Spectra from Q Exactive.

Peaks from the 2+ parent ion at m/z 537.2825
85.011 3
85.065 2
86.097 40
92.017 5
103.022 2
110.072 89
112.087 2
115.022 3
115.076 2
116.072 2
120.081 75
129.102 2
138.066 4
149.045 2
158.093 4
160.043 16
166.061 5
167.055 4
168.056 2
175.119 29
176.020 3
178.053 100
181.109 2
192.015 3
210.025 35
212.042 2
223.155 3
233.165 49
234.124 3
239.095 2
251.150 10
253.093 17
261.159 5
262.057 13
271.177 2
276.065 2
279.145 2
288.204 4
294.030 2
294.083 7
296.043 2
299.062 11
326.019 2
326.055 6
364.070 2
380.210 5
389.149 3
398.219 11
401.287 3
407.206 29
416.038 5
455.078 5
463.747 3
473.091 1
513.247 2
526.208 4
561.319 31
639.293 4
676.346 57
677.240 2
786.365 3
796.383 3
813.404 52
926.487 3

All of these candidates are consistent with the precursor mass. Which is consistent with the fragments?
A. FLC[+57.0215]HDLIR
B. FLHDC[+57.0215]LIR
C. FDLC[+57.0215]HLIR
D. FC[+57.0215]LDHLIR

Answer: B

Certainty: 0.99
Peaks accounted for:
- 86.10: imm. L/I
- 110.07: imm. H
- 112.09: imm. R-NH3
- 120.08: imm. F
- 158.09: y(1)-NH3
- 175.12: y(1)
- 223.16: internal-LH-CO
- 233.17: a(2)
- 251.15: internal-LH
- 253.09: internal-HD
- 261.16: b(2)
- 271.18: y(2)-NH3
- 276.07: internal-DC[+57.0215]
- 288.20: y(2)
- 380.21: b(3)-H2O
- 389.15: internal-DC[+57.0215]L
- 398.22: b(3)
- 401.29: y(3)
- 407.21: y(6)(2+)
- 463.75: y(7)(2+)
- 513.25: b(4)
- 526.21: internal-LHDC[+57.0215]
- 561.32: y(4)
- 676.35: y(5)
- 786.37: b(6)
- 796.38: y(6)-NH3
- 813.40: y(6)
- 926.49: y(7)